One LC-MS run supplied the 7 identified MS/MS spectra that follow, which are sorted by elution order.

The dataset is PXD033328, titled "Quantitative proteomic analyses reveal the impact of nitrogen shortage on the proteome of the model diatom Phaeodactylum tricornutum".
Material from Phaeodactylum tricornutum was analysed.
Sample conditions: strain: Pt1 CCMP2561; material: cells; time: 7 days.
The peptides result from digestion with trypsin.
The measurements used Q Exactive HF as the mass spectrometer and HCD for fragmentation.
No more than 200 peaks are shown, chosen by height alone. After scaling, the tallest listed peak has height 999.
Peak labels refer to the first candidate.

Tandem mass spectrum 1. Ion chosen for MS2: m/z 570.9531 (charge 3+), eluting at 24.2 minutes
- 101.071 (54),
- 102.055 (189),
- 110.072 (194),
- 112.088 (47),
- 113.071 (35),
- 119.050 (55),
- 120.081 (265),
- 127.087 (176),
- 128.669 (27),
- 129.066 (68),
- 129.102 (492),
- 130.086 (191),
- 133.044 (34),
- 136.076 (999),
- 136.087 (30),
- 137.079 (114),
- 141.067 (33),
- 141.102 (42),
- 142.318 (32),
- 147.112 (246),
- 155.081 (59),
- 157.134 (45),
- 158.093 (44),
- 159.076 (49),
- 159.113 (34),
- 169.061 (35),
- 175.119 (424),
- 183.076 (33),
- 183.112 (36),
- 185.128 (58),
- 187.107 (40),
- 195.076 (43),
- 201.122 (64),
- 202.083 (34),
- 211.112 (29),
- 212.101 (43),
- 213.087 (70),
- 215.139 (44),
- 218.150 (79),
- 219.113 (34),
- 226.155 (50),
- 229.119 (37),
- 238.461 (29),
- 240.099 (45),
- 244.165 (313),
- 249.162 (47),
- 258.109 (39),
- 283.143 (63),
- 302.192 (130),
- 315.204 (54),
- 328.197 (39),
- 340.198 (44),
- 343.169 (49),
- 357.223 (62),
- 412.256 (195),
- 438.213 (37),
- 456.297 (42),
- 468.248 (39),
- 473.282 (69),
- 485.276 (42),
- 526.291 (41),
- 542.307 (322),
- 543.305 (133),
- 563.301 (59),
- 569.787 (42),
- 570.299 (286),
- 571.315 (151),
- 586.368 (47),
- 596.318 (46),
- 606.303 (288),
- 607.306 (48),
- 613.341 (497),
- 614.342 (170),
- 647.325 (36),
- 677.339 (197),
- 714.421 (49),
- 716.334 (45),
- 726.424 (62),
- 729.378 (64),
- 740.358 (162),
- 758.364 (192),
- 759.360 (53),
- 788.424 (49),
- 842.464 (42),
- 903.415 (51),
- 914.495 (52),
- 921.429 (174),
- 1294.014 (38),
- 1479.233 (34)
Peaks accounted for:
* 136.076 = imm. Y
* 613.341 = y6-64
* 175.119 = y1
* 542.307 = y5-64
* 606.303 = y5
* 677.339 = y6
* 758.364 = b7
* 102.055 = imm. E
* 921.429 = b8
* 614.342 = y6-64 isotope
* 740.358 = b7-18
* 543.305 = y5-64 isotope
* 137.079 = imm. Y isotope
* 357.223 = y3-64
* 726.424 = y7-64
* 101.071 = imm. Q
* 759.360 = b7 isotope
* 903.415 = b8-18
* 607.306 = y5 isotope
* 112.088 = imm. R-17
* 158.093 = y1-17
* 485.276 = b4
* 468.248 = b4-17
* 211.112 = y3^2
Peptide: KVEQEGSYLAGQVM(+15.99)R (0.99)
PTMs: oxidation on M14; Molecular formula: C72H119N21O25S

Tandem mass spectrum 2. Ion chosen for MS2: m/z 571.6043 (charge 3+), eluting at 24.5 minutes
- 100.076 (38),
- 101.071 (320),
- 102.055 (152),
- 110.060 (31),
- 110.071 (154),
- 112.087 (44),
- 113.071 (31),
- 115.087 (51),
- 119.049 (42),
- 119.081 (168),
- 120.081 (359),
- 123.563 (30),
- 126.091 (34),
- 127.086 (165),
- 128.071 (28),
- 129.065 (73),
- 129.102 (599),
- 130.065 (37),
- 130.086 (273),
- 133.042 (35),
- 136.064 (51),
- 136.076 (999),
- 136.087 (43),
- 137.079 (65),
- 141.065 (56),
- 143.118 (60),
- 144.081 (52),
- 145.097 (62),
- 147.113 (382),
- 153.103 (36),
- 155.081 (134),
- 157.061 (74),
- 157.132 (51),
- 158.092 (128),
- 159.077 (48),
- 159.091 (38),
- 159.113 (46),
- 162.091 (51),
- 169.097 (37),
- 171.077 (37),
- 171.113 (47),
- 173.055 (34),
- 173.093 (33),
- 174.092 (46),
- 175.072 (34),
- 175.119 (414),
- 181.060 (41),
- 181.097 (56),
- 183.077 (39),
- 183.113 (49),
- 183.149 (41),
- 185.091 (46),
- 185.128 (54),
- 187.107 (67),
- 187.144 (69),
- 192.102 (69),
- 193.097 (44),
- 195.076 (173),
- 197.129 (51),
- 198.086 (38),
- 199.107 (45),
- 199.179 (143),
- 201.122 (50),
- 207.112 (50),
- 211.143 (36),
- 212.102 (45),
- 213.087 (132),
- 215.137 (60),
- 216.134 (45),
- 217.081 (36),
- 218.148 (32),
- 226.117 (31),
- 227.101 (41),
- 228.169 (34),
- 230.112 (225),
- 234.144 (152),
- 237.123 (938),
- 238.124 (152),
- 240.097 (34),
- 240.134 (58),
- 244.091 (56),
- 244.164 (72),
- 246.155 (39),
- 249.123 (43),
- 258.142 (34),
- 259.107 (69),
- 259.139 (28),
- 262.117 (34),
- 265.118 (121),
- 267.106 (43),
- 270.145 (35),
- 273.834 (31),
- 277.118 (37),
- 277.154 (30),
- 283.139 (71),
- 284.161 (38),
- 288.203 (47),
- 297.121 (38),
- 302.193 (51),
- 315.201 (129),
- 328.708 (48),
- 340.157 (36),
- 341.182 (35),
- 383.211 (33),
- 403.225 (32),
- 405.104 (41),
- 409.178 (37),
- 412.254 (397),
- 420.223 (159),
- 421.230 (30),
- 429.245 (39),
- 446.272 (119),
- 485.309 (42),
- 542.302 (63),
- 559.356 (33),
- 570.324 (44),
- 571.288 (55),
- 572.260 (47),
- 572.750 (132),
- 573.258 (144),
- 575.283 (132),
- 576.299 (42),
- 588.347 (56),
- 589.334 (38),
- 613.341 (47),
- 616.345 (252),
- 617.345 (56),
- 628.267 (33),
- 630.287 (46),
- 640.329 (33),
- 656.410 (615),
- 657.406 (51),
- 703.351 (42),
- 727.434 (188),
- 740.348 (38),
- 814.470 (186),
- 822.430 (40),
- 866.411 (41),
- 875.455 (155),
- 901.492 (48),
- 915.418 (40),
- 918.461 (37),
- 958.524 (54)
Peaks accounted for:
* 136.076 = imm. Y
* 237.123 = a2
* 129.102 = y1-18
* 147.113 = y1
* 101.071 = imm. Q
* 130.086 = y1-17
* 616.345 = y5
* 420.223 = y3
* 102.055 = imm. E
* 238.124 = a2 isotope
* 234.144 = y2
* 265.118 = b2
* 137.079 = imm. Y isotope
* 617.345 = y5 isotope
* 630.287 = y10-17^2
* 216.134 = y2-18
* 405.104 = int C(+57.02)DE
* 159.091 = imm. W
* 133.042 = imm. C(cam)
* 421.230 = y3 isotope
Peptide: TYATQC(+57.02)DEKPVWSK (0.90)
PTMs: carbamidomethylation on C6; Molecular formula: C75H113N19O25S

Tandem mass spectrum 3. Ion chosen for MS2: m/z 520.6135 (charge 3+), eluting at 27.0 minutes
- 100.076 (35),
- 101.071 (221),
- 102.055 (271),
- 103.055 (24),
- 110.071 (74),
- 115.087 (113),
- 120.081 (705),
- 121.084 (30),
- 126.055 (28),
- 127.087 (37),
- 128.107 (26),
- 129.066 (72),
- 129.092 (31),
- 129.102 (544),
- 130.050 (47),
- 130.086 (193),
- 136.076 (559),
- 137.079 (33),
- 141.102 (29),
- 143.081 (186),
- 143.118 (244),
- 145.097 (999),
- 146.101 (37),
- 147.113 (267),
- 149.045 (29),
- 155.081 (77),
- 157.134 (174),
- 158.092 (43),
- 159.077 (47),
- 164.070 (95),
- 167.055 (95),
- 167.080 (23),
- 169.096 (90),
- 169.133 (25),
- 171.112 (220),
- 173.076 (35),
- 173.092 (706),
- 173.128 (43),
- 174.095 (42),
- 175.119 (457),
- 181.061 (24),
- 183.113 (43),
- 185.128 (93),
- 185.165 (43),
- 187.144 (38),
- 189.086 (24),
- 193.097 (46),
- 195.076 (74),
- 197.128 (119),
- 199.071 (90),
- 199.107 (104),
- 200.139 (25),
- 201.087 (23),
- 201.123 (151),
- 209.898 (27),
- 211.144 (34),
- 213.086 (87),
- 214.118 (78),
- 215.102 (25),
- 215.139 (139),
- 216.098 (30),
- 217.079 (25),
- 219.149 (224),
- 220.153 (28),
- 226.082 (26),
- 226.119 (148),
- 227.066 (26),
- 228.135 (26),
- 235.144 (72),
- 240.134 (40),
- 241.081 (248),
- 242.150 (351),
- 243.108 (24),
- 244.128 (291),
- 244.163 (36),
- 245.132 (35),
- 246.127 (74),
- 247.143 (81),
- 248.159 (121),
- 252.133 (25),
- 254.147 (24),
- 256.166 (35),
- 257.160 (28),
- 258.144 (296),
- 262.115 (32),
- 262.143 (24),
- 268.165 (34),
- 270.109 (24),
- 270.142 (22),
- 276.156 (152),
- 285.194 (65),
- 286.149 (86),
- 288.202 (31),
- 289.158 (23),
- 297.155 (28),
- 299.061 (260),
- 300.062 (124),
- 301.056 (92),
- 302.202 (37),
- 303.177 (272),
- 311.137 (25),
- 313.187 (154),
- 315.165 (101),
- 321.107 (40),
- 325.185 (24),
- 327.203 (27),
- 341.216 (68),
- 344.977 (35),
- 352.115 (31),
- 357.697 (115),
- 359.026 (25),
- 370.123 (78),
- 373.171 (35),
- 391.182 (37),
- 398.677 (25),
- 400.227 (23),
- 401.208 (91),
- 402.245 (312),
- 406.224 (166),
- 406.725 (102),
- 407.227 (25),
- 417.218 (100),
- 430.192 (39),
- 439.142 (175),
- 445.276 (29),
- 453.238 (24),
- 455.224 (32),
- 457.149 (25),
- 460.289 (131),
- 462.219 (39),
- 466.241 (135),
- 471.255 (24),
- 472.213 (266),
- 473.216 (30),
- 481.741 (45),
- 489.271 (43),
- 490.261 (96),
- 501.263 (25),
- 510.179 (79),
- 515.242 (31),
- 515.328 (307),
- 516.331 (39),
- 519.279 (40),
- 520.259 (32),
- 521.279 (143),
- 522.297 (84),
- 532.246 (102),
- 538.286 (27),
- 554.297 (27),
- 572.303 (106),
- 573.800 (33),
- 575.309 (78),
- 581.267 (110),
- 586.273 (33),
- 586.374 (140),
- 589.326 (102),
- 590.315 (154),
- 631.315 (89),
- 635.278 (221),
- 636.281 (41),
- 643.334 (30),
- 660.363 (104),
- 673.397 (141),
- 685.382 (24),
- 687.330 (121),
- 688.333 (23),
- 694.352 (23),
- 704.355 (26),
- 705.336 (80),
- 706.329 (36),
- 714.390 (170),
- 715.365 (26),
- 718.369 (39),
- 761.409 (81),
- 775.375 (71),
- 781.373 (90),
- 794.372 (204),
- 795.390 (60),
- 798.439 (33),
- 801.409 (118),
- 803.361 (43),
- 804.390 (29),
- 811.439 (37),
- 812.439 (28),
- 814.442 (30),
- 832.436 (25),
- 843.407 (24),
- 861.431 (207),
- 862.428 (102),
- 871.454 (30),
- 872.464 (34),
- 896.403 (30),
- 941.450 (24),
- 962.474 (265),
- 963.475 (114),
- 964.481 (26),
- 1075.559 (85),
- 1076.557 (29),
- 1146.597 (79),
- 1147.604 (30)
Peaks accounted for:
* 145.097 = a2
* 173.092 = b2
* 129.102 = y1-18
* 242.150 = int AAV
* 258.144 = y2-18
* 244.128 = b3
* 102.055 = imm. E
* 147.113 = y1
* 962.474 = y9
* 861.431 = y8
* 130.086 = y1-17
* 313.187 = int AAAV
* 590.315 = y5
* 276.156 = y2
* 226.119 = b3-18
* 687.330 = y6-18
* 963.475 = y9 isotope
* 572.303 = y5-18
* 862.428 = y8 isotope
* 315.165 = b4
* 1075.559 = y10
* 705.336 = y6
* 1146.597 = y11
* 214.118 = int AAA
* 155.081 = b2-18
* 481.741 = y9^2
* 174.095 = b2 isotope
* 430.192 = int DKAD
* 462.219 = y4
* 146.101 = a2 isotope
* 391.182 = y3
* 245.132 = b3 isotope
* 373.171 = y3-18
* 573.800 = y11^2
* 1147.604 = y11 isotope
* 1076.557 = y10 isotope
* 297.155 = b4-18
* 538.286 = y10^2
* 964.481 = y9 2nd isotope
* 843.407 = y8-18
* 688.333 = y6-18 isotope
Peptide: TAAAVALTGVDKADEK (0.99)
PTMs: none; Molecular formula: C66H114N18O25

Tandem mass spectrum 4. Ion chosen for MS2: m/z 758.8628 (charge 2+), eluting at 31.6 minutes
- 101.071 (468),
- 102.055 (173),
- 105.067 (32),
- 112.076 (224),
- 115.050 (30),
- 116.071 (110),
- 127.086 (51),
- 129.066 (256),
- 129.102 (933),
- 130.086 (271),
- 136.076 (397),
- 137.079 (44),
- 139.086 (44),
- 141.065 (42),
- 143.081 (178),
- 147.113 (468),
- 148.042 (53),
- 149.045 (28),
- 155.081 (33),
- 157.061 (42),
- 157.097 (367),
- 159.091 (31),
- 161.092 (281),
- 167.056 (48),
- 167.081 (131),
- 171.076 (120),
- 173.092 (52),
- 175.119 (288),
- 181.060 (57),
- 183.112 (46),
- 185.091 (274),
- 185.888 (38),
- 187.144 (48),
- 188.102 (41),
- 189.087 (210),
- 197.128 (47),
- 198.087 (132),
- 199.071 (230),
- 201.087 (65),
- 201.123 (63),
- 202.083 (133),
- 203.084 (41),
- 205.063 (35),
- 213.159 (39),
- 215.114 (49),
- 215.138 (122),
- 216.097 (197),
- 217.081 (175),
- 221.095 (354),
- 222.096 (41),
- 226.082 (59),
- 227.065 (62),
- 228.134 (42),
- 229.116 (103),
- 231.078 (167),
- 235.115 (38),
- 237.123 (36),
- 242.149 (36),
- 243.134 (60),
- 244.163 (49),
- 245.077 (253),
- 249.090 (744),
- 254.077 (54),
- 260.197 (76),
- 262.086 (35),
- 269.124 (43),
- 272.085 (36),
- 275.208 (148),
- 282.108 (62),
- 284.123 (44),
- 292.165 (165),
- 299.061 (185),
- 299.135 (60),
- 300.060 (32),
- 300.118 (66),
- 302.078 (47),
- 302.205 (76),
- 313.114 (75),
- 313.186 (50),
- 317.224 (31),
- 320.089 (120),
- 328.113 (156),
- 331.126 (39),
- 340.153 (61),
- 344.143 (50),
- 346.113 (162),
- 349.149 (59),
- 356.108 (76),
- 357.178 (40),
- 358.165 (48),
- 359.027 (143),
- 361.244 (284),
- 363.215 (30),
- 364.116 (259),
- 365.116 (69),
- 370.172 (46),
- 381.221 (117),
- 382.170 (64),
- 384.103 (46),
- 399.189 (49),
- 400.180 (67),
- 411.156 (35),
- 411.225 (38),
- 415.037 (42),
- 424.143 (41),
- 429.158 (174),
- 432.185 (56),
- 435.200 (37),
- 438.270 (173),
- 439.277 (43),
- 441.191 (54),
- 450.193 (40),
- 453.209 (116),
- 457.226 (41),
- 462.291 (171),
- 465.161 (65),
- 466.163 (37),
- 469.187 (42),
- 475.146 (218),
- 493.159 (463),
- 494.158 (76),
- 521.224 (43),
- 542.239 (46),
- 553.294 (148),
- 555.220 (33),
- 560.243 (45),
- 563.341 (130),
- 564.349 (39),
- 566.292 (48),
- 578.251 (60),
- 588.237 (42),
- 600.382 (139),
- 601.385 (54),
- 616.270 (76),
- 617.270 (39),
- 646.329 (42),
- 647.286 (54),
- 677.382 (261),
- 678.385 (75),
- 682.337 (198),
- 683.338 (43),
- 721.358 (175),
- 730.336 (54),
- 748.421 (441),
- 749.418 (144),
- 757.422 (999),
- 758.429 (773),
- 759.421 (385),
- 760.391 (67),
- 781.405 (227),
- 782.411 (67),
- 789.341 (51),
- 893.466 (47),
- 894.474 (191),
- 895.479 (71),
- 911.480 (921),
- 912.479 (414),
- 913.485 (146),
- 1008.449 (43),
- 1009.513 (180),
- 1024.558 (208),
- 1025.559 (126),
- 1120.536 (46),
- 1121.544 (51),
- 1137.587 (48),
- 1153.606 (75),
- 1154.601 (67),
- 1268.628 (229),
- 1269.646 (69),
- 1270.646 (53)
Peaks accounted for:
* 129.102 = y1-18
* 911.480 = y8
* 249.090 = b2
* 147.113 = y1
* 493.159 = b4
* 748.421 = y7
* 912.479 = y8 isotope
* 136.076 = imm. Y
* 221.095 = a2
* 361.244 = y3
* 185.091 = b2-64
* 130.086 = y1-17
* 677.382 = y6
* 364.116 = b3
* 1268.628 = y11
* 475.146 = b4-18
* 1024.558 = y9
* 429.158 = b4-64
* 102.055 = imm. E
* 462.291 = y4
* 231.078 = b2-18
* 913.485 = y8 2nd isotope
* 749.418 = y7 isotope
* 563.341 = y5
* 1025.559 = y9 isotope
* 260.197 = y2
* 678.385 = y6 isotope
* 1153.606 = y10
* 365.116 = b3 isotope
* 1154.601 = y10 isotope
* 300.118 = b3-64
* 465.161 = a4
* 349.149 = int YAN
* 893.466 = y8-18
* 137.079 = imm. Y isotope
* 521.224 = int DEIY
* 588.237 = b5-18
* 564.349 = y5 isotope
* 466.163 = a4 isotope
Peptide: M(+15.99)TDEIYANTTTIK (0.99)
PTMs: oxidation on M1; Molecular formula: C64H105N15O25S

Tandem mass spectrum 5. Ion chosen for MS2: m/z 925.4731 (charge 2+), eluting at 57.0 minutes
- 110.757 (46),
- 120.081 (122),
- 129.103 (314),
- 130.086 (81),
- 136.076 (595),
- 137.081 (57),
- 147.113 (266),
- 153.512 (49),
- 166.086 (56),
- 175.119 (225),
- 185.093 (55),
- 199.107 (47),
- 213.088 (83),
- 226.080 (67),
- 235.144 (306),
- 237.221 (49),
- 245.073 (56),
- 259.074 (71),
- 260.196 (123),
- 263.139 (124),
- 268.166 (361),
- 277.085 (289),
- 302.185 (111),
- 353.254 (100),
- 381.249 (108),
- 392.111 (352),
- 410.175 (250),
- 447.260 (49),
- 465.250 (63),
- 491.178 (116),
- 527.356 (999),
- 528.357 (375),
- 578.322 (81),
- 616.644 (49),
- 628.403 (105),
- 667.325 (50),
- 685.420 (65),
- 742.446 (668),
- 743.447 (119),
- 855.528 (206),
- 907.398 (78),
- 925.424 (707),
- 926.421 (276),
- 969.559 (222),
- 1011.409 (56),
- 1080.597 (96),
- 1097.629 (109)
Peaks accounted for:
* 527.356 = y5
* 742.446 = y8
* 136.076 = imm. Y
* 528.357 = y5 isotope
* 268.166 = int PGL
* 392.111 = int M(+15.99)ED
* 129.103 = y1-18
* 235.144 = a2
* 277.085 = int M(+15.99)E
* 147.113 = y1
* 410.175 = b3
* 855.528 = y9
* 263.139 = b2
* 260.196 = y2
* 743.447 = y8 isotope
* 491.178 = int VM(+15.99)ED
* 1097.629 = y11
* 381.249 = int PGLI
* 628.403 = y6
* 1080.597 = y11-17
* 130.086 = y1-17
* 259.074 = int M(+15.99)E-18
* 685.420 = y7
* 137.081 = imm. Y isotope
* 199.107 = int TP
Peptide: YVM(+15.99)EDVQNIGGTPGLIK (0.99)
PTMs: oxidation on M3; Molecular formula: C81H132N20O27S

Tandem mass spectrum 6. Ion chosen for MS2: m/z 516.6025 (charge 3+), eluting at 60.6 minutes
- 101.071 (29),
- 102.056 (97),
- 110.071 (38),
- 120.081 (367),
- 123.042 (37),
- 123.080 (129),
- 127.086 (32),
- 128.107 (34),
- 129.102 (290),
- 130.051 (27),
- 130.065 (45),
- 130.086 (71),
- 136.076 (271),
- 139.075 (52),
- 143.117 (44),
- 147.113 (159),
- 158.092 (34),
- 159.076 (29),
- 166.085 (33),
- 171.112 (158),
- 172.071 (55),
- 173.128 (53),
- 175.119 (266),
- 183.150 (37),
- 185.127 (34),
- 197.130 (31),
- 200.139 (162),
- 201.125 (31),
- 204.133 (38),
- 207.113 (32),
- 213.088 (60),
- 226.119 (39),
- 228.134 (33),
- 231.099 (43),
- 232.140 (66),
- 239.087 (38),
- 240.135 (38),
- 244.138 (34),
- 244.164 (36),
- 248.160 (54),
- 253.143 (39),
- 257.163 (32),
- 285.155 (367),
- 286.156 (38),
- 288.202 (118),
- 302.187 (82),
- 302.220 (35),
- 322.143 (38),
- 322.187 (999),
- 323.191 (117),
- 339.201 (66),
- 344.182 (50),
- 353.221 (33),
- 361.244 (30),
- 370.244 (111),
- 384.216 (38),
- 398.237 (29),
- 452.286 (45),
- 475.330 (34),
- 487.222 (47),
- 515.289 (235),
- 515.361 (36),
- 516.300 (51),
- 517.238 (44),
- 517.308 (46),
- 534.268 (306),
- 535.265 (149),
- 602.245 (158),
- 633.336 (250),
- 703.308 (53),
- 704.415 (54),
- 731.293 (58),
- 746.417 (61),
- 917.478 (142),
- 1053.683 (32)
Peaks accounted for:
* 129.102 = y1-18
* 147.113 = y1
* 602.245 = b5
* 102.056 = imm. E
* 302.187 = y5^2
* 130.086 = y1-17
* 731.293 = b6
* 248.160 = y2
* 704.415 = y6
* 487.222 = b4
* 244.138 = b2
* 361.244 = y3
* 101.071 = imm. Q
Peptide: SRQDDELTELLTK (0.90)
PTMs: none; Molecular formula: C64H110N18O26
Probably mixed in: LGNIVPDFR [z=2] - b2 171.112, y1 175.119, b3 285.155, y2 322.187, b4 398.237, y4 534.268, y5 633.336, y6 746.417, y8 917.478

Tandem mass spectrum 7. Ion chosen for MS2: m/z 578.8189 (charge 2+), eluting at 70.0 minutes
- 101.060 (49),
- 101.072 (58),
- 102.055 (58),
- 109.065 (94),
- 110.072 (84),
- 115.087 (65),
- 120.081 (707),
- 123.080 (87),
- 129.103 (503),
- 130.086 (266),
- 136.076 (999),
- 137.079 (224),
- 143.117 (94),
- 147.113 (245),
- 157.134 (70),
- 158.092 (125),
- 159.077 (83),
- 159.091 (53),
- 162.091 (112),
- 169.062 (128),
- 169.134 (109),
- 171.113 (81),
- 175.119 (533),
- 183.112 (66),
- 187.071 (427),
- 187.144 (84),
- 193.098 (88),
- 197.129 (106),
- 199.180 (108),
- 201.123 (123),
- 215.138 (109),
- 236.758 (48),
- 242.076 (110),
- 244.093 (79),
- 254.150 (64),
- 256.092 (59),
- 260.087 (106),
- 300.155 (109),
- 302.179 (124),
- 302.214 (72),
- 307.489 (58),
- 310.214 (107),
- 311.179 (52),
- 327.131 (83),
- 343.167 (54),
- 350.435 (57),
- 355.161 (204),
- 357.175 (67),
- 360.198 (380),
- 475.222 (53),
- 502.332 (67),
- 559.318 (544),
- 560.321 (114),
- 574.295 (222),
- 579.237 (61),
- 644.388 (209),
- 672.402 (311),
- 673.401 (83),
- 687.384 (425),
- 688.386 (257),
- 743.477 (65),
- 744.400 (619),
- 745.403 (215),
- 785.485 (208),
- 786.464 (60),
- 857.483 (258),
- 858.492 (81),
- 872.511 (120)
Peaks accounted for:
* 744.400 = y7
* 175.119 = y1
* 187.071 = b2
* 687.384 = y6
* 360.198 = y3
* 857.483 = y8
* 688.386 = y6 isotope
* 574.295 = y5
* 745.403 = y7 isotope
* 169.062 = b2-18
* 158.092 = y1-17
* 300.155 = b3
* 159.077 = a2
* 858.492 = y8 isotope
* 101.072 = imm. Q
* 102.055 = a1
* 475.222 = y4
Peptide: EGILGLVDQGR (0.99)
PTMs: none; Molecular formula: C49H85N15O17